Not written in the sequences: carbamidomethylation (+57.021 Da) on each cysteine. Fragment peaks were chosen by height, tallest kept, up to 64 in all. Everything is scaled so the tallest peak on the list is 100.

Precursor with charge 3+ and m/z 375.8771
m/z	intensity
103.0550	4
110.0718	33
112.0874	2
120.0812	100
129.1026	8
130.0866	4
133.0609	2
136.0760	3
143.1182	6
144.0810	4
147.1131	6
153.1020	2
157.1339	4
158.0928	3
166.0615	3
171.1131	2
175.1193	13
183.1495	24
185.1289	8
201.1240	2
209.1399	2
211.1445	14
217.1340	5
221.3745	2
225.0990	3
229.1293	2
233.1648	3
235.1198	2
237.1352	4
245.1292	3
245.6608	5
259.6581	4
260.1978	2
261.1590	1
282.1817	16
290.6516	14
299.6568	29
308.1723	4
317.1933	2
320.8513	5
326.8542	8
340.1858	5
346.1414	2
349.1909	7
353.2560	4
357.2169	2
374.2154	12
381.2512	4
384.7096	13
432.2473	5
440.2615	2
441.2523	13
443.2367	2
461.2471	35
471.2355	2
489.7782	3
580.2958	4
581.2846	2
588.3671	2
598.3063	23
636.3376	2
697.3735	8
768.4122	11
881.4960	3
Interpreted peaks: {"175.12": "y1 +R", "317.19": "y3 +AA", "374.22": "y4 +G", "461.25": "y5 +S", "598.31": "y6 +H", "299.66": "y6^2", "697.37": "y7 +V", "349.19": "y7^2", "768.41": "y8 +A", "384.71": "y8^2", "881.50": "y9 +L", "441.25": "y9^2", "489.78": "y10^2 +P", "326.85": "y10^3", "245.13": "b2 +FP", "158.09": "y1-NH3", "229.13": "y2-NH3", "443.24": "y5-H2O", "580.30": "y6-H2O", "581.28": "y6-NH3", "290.65": "y6-H2O^2", "340.19": "y7-H2O^2", "432.25": "y9-H2O^2", "217.13": "a2", "143.12": "int. AV-CO", "157.13": "int. LA-CO", "171.11": "int. AV", "183.15": "int. PL-CO", "185.13": "int. LA", "209.14": "int. VH-CO", "211.14": "int. PL", "225.10": "int. HS", "237.14": "int. VH", "282.18": "int. PLA", "308.17": "int. AVH", "381.25": "int. PLAV", "110.07": "immonium H", "112.09": "immonium R-NH3", "120.08": "immonium F"}
Putative IDs:
* FPLAVHSGAAR (prob. 99%)
Modified residues: none
Molecular formula: C51H80N16O13
Calculated monoisotopic mass: 1124.6091 Da
Explained intensity: 85%
Cleavages seen: 9 of 10
Source protein: Peroxisomal trans-2-enoyl-CoA reductase (PECR, Q9BY49)
Residues: 165-175
Taxon: Homo sapiens
Observed mass: 1124.609 Da
Residues the ladder does not order: none

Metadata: Derived from Homo sapiens. The data were collected using HCD fragmentation.